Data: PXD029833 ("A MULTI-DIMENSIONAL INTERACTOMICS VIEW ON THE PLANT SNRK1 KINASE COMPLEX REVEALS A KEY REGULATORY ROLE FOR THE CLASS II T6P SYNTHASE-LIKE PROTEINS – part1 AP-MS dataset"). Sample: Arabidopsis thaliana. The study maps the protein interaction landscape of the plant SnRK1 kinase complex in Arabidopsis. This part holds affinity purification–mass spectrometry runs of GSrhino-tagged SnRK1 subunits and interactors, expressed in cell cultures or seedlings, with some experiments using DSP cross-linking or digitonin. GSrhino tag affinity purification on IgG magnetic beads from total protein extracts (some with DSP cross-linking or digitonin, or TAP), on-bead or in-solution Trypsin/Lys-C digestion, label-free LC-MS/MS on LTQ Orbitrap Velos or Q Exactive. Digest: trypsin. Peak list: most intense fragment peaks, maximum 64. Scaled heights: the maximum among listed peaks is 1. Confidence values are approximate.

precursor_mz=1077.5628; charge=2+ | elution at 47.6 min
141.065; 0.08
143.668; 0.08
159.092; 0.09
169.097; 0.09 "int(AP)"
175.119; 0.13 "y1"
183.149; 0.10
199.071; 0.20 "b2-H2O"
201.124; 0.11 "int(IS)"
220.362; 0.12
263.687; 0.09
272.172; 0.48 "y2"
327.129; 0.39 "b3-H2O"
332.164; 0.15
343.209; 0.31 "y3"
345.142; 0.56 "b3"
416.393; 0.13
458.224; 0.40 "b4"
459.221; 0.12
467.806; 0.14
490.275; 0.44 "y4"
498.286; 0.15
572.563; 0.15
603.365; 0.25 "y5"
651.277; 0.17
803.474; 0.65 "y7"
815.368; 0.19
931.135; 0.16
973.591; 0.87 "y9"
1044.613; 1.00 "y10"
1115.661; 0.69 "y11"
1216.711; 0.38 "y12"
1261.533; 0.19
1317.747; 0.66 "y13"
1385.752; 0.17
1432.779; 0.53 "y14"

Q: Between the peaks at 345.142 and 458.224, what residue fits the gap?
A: The distance between the peaks is 113.082, which fits the residue mass of leucine or isoleucine (L/I), 113.084.

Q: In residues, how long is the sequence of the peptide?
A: 20 residues.

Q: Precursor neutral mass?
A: The expression (m/z − 1.00728) × 2 evaluates to 2153.111 Da.

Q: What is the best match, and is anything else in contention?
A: DTQLYTDTTAAGISLLFAPR [99%]